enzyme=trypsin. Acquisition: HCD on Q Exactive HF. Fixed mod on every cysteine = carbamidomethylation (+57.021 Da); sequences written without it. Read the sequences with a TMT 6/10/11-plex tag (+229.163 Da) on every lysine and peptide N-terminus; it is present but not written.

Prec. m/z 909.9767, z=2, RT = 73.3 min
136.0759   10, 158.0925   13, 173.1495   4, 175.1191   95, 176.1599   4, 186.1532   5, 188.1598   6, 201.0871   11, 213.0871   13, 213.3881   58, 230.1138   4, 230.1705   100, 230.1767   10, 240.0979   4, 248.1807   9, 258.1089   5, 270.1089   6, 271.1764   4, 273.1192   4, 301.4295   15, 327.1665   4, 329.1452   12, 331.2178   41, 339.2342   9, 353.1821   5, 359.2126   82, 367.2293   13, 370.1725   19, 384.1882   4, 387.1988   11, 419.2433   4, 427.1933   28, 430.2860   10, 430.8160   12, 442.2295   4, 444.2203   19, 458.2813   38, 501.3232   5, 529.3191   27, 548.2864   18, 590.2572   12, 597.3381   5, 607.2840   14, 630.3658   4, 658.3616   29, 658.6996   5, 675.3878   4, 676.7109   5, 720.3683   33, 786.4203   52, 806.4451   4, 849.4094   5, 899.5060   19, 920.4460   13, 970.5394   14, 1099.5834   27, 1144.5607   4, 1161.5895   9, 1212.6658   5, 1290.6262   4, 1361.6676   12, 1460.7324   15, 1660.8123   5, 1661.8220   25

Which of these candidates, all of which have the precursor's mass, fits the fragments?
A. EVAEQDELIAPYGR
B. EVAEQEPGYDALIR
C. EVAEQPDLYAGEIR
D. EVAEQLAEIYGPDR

The answer is D, EVAEQLAEIYGPDR. The b and y ion matches total 10 for A, 10 for B, 10 for C and 20 for D.

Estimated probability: 99%
Annotation:
y1	175.1191
y3	387.1988
y4	444.2203
y5	607.2840
y6	720.3683
y7	849.4094
y8	920.4460
y10	1161.5895
y11	1290.6262
y12	1361.6676
y13	1460.7324
b1	359.2126
b2	458.2813
b3	529.3191
b4	658.3616
b5	786.4203
b6	899.5060
b7	970.5394
b8	1099.5834
b9	1212.6658
y1-NH3	158.0925
y2-NH3	273.1192
y3-NH3	370.1725
y4-NH3	427.1933
y5-NH3	590.2572
y10-NH3	1144.5607
a1	331.2178
a2	430.2860
a3	501.3232
a4	630.3658
int(AE)	201.0871
int(PD)	213.0871
int(EQ-CO)	230.1138
int(EQ-H2O)	240.0979
int(EQ)	258.1089
int(GPD)	270.1089
int(AEQ)	329.1452
int(AEQL)	442.2295
imm Y	136.0759
intact tag	230.1705